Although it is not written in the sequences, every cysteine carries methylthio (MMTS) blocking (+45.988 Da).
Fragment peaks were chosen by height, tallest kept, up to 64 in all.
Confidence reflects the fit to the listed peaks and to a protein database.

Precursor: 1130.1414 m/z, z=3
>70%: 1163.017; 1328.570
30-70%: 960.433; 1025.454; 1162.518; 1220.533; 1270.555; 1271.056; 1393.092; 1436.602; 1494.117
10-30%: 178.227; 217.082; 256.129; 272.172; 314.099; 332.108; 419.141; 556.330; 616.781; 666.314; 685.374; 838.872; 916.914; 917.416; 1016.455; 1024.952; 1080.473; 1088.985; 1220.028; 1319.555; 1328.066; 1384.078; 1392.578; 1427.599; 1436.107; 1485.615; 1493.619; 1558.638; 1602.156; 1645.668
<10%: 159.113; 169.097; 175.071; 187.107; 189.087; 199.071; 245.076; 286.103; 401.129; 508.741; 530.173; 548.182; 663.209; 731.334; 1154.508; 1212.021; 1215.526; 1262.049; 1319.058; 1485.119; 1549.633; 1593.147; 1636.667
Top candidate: VSSEDSEDTDFQESGVSEEVSESEDEQRPR - 0.99
Modifications: none
Molecular formula: C134H206N38O65
Error: +1.2 ppm
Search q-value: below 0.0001
Residues whose order the peaks leave open: V1-S2, S3-E4, G15-V16, S17-E19, S21-E22, S23-D25, Q27-R28, P29-R30
Identified fragments:
* 1163.02 = y20^2 iso1
* 1328.57 = y23^2 iso1
* 1271.06 = y22^2 iso1
* 1436.60 = y25^2 iso1
* 1162.52 = y20^2
* 1220.53 = y21^2 iso1
* 1494.12 = y26^2 iso1
* 1025.45 = y18^2 iso1
* 960.43 = y17^2
* 1393.09 = y24^2 iso1
* 1270.56 = y22^2
* 1328.07 = y23^2
* 685.37 = y5
* 1436.11 = y25^2
* 1088.99 = y19^2
* 1220.03 = y21^2
* 616.78 = y10^2
* 332.11 = internal-SED
* 1024.95 = y18^2
* 917.42 = y16^2 iso1
* 838.87 = y14^2
* 1080.47 = y19-NH3^2
* 1493.62 = y26^2
* 916.91 = y16^2
* 217.08 = internal-SE
* 256.13 = b3-H2O
* 314.10 = internal-SED-H2O
* 272.17 = y2
* 1319.56 = y23-NH3^2
* 1384.08 = y24-NH3^2
* 556.33 = y4
* 1392.58 = y24^2
* 1427.60 = y25-NH3^2
* 666.31 = y11^2
* 1485.62 = y26-NH3^2 iso1
* 419.14 = internal-SSED
* 159.11 = a2
* 1215.53 = y10-NH3
* 187.11 = b2
* 1636.67 = y29-NH3^2
* 199.07 = internal-SE-H2O
* 1549.63 = y27-NH3^2
* 1262.05 = y22-NH3^2
* 189.09 = internal-SE-CO
* 1593.15 = y28-NH3^2
* 508.74 = y8^2
* 169.10 = b2-H2O
* 245.08 = internal-ED
* 1319.06 = y23-H2O^2
* 1485.12 = y26-NH3^2
* 175.07 = internal-SS

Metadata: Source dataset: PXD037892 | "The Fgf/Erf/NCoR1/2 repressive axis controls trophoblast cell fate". Species of origin: Mus musculus. Experimental condition: strain: TSGFP trophoblast stem cell line; material: trophoblast stem cells; genotype: Tbl1x-3xFlag overexpression; treatment: PD0325901; dose: 3 µM; extract: anti-FLAG co-immunoprecipitation of nuclear extract, on-bead digest; method: Orbitrap Fusion Lumos. Proteins were subjected to digestion with trypsin. For these spectra the fragmentation method was HCD.